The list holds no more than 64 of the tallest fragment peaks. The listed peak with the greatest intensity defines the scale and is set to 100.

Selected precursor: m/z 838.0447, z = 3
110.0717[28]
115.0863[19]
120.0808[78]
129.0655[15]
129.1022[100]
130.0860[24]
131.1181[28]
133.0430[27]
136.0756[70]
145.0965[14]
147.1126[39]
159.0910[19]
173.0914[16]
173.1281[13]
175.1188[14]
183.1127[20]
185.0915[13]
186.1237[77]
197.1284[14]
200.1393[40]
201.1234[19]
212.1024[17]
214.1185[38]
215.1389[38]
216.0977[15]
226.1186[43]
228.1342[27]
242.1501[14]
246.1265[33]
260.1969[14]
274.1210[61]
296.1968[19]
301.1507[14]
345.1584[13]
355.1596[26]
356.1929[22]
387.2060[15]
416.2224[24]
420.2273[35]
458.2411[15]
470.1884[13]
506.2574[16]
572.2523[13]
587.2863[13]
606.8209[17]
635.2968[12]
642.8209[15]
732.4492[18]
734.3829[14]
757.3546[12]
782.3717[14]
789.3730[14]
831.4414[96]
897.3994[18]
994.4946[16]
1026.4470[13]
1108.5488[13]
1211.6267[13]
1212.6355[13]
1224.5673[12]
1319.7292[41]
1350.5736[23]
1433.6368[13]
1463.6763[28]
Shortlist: {"LC(cam)LAETSC(cam)PQEDNYPNSLC(cam)IK": "almost certain, 99%"}
Modified residues: carbamidomethylation on C2, carbamidomethylation on C8 and carbamidomethylation on C19
Theoretical neutral mass: 2511.1080 Da
Mass error: +1.7 ppm
Backbone bonds with an ion: 12 of 20
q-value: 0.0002
Protein's organism: Homo sapiens
Residues whose order the peaks leave open: L1-C2, T6-C8, P9-D12, N16-L18
Interpreted peaks: 129.1022 -> y1-H2O, 831.4414 -> y7, 136.0756 -> immonium Y, 274.1210 -> b2, 147.1126 -> y1, 420.2273 -> y3, 246.1265 -> a2, 133.0430 -> immonium C(cam), 355.1596 -> internal-PQE, 130.0860 -> y1-NH3, 416.2224 -> y7^2+, 994.4946 -> y8, 387.2060 -> b3, 458.2411 -> b4, 789.3730 -> y13^2+, 260.1969 -> y2, 734.3829 -> y6, 345.1584 -> internal-C(cam)LA, 470.1884 -> internal-PQED, 572.2523 -> internal-PNSLC(cam), 587.2863 -> b5, 1108.5488 -> y9, 757.3546 -> b7-H2O

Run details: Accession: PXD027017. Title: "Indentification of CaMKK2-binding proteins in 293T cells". The analysed material came from Homo sapiens. Conditions of this sample: strain: HEK293T; material: cells; genotype: Flag empty vector; treatment: pull-down control (Flag empty vector); extract: anti-Flag immunoprecipitate. Peptides were produced with trypsin as the protease. How were the spectra acquired? On Q Exactive, using HCD.